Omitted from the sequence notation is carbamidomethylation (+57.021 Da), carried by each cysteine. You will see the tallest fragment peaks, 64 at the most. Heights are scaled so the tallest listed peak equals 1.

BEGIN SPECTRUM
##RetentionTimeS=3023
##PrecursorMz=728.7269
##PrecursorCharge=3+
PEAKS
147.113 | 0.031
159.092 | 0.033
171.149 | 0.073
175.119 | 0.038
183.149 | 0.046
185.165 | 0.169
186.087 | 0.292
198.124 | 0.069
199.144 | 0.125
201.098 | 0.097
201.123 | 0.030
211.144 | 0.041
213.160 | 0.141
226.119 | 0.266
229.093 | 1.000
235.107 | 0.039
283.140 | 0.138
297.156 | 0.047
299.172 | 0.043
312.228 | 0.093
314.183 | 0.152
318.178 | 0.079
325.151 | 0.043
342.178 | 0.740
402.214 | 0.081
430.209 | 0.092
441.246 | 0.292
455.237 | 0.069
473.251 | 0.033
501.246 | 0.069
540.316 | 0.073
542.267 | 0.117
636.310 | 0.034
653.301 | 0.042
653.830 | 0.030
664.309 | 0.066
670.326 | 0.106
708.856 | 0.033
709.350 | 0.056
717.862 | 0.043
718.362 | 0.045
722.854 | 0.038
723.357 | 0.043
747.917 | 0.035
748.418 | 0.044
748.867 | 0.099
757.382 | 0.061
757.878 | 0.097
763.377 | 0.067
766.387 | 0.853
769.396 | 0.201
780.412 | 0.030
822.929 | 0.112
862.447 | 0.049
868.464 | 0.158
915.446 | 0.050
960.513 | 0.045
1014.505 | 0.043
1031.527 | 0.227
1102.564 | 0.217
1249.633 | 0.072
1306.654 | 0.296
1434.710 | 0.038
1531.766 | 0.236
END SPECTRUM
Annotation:
y1: 147.113
y3: 318.178
y4: 455.237
y5: 542.267
y6: 670.326
y7: 769.396
y8: 868.464
y9: 1031.527
y10: 1102.564
y11: 1249.633
y12: 1306.654
y12^2: 653.830
y13: 1434.710
y13^2: 717.862
y14: 1531.766
y14^2: 766.387
y15^2: 822.929
b2: 229.093
b3: 342.178
b4: 441.246
b5: 540.316
y6-17: 653.301
y9-17: 1014.505
y13-18^2: 708.856
y13-17^2: 709.350
y14-18^2: 757.382
y14-17^2: 757.878
b3-17: 325.151
a2: 201.098
a3: 314.183
int VV-28: 171.149
int IP-28: 183.149
int LV-28: 185.165
int QG: 186.087
int PQ-28: 198.124
int VV: 199.144
int IP: 211.144
int LV: 213.160
int PQ: 226.119
int AY: 235.107
int PQG: 283.140
int LVV: 312.228
int PQGF: 430.209
int PQGFA: 501.246
int PQGFAY: 664.309
y13^2+i: 718.362
Proposed peptide: (carb)-GQLVVIPQGFAYVVQSHGNK - strong, 85%
PTMs: carbamylation on the N-terminus; Precursor mass error: +4.6 ppm; Matched intensity: 90%; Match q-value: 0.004; Measured neutral mass: 2183.159 Da; Residues the ladder does not order: G1-Q2, G18-N19

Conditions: Sample from Arabidopsis thaliana. The peptides result from digestion with trypsin. Instrument: Q Exactive HF, HCD.